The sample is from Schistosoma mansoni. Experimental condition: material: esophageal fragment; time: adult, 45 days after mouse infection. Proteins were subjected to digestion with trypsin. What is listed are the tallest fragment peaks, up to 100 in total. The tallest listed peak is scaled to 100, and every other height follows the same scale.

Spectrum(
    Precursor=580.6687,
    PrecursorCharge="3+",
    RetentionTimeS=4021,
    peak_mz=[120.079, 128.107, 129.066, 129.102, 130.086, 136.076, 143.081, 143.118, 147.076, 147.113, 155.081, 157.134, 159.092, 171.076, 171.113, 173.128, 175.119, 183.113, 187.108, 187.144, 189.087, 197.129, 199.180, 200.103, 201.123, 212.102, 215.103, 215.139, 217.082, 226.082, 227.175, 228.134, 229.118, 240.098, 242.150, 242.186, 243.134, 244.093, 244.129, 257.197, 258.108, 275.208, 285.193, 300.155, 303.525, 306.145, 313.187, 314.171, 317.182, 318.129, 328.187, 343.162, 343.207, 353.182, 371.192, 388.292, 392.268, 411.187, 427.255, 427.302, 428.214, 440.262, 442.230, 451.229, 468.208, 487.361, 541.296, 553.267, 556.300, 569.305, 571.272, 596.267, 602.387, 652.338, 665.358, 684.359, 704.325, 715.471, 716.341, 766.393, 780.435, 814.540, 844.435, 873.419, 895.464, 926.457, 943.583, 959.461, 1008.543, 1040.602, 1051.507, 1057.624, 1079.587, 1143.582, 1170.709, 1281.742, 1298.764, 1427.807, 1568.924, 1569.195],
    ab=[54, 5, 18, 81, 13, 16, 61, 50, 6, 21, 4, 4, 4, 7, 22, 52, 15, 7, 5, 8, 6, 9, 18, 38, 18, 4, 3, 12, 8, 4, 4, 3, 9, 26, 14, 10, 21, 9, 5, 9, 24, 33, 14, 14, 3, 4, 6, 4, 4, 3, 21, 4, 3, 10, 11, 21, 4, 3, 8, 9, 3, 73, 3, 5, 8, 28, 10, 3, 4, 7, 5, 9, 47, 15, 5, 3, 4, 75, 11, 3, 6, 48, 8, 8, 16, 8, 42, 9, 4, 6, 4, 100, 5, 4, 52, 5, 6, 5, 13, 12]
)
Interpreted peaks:
* 129.102 = y1-H2O
* 130.086 = y1-NH3
* 143.081 = b2
* 147.113 = y1
* 200.103 = b3
* 242.150 = internal AGL
* 257.197 = y2-H2O
* 275.208 = y2
* 285.193 = a4
* 300.155 = internal GLE
* 313.187 = b4
* 328.187 = internal VLD
* 343.162 = internal NEV
* 353.182 = internal LEQ-H2O
* 371.192 = internal LEQ
* 388.292 = y3
* 427.255 = internal VLDV
* 428.214 = internal GLEQ
* 442.230 = b5
* 487.361 = y4
* 553.267 = b6-NH3
* 602.387 = y5
* 665.358 = b7-H2O
* 715.471 = y6
* 814.540 = y7
* 926.457 = b9
* 943.583 = y8
* 1040.602 = y9-NH3
* 1057.624 = y9
* 1170.709 = y10
* 1281.742 = y11-NH3
* 1298.764 = y11
* 1427.807 = y12
Candidate peptides:
* AAGLEQLNEVLDVIKK (0.99)
Modified residues: none
Elemental formula: C77H134N20O25
Precursor mass error: +0.8 ppm
Explained intensity: 52%
Cleavages seen: 14 of 15
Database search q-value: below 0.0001
Taxon: Schistosoma mansoni
Precursor neutral mass: 1738.984 Da
Residues whose order the peaks leave open: none
Probable second peptide in the scan: TVTDTGFTLLEALDKM[+15.9949]EPPAR (4+, m/z 581.05): y1 175.119, b2 201.123, y3 343.207, y4 440.262, y5 569.305, y6 716.341, y7 844.435, y8 959.461, y10 1143.582